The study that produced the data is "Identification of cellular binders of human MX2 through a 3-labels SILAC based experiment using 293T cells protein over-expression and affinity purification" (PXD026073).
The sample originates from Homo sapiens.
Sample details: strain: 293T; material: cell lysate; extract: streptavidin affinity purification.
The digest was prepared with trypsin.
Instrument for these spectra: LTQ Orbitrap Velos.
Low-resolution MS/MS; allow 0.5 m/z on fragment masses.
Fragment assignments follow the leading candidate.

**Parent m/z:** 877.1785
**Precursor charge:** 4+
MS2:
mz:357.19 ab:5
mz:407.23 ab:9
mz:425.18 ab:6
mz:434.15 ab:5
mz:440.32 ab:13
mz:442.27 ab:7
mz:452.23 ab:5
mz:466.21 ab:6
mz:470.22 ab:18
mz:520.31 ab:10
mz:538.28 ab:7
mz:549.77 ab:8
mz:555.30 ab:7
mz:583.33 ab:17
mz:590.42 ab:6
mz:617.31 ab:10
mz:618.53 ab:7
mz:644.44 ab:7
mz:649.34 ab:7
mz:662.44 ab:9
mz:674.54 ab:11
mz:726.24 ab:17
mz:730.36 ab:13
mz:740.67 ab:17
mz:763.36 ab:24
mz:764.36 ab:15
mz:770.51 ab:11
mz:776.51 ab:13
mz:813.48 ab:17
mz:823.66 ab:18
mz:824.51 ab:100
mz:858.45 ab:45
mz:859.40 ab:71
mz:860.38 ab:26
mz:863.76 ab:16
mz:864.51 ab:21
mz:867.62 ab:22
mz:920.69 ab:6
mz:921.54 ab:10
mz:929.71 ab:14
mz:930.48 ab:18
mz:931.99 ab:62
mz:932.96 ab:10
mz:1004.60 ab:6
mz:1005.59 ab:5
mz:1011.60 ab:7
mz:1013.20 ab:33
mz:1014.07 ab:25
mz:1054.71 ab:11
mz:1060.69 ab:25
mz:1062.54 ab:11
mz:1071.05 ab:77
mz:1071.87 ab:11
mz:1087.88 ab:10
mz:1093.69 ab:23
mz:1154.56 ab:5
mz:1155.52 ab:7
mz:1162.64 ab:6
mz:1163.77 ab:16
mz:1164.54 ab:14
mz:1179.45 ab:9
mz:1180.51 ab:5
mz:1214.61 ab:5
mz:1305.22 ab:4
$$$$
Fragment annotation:
- y8^2, 440.32
- y13^2, 662.44
- y16^2, 824.51
- y18^2, 931.99
- y19^2, 1013.20
- y20^2, 1071.05
- y22^2, 1214.61
- y27^3, 1011.60
- y29^3, 1093.69
- y19-H2O^2, 1004.60
- b23-H2O^2, 1305.22
- y25^3 or b15^2, 929.71
- y28^3 or b9-H2O, 1060.69
- b10 or y11, 1179.45
Suggested sequence: LNVFK(+4)NDQDTWDYTNPNLSGQGDPGSNPNK(+4)R(+6) (strong)
Share of listed intensity explained: 37% | Bond coverage: 9 of 30 | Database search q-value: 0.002 | Protein match: Heterogeneous nuclear ribonucleoprotein L (HNRNPL, P14866) | Organism: Homo sapiens | Measured neutral mass: 3504.685 Da | Residues the ladder does not order: L1-N2, V3-F4, K5-D9, T10-W11, T14-N15, P16-L18, S19-D23, P24-R31